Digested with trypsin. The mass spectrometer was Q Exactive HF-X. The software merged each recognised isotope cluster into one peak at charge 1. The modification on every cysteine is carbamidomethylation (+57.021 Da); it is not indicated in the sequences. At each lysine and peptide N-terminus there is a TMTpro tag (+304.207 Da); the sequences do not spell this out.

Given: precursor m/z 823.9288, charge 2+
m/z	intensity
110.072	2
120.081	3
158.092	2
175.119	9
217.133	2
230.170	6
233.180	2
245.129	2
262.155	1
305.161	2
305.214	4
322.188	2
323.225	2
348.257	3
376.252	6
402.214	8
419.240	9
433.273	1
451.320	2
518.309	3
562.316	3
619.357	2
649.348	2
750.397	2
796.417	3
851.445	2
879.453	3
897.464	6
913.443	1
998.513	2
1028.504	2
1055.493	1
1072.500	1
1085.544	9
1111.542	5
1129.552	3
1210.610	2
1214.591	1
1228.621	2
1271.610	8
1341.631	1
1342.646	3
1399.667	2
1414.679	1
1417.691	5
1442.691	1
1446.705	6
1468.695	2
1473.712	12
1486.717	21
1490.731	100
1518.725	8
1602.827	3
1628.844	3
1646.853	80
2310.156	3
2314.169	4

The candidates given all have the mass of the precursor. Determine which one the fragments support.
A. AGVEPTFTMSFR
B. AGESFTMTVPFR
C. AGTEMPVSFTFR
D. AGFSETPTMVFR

AGESFTMTVPFR (B). Matched b and y fragment ions: 6 for A, 20 for B, 6 for C and 10 for D.

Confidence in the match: 99%
Interpreted peaks:
120.081	imm. F
158.092	y1-NH3
175.119	y1
305.161	y2-NH3
305.214	cleaved tag
322.188	y2
348.257	a1
376.252	b1
402.214	y3-NH3
419.240	y3
433.273	b2
518.309	y4
562.316	b3
619.357	y5
649.348	b4
750.397	y6
796.417	b5
851.445	y7
879.453	b6-H2O
897.464	b6
998.513	y8
1028.504	b7
1085.544	y9
1111.542	b8-H2O
1129.552	b8
1210.610	b9-H2O
1214.591	y10
1228.621	b9
1271.610	y11
1646.853	precursor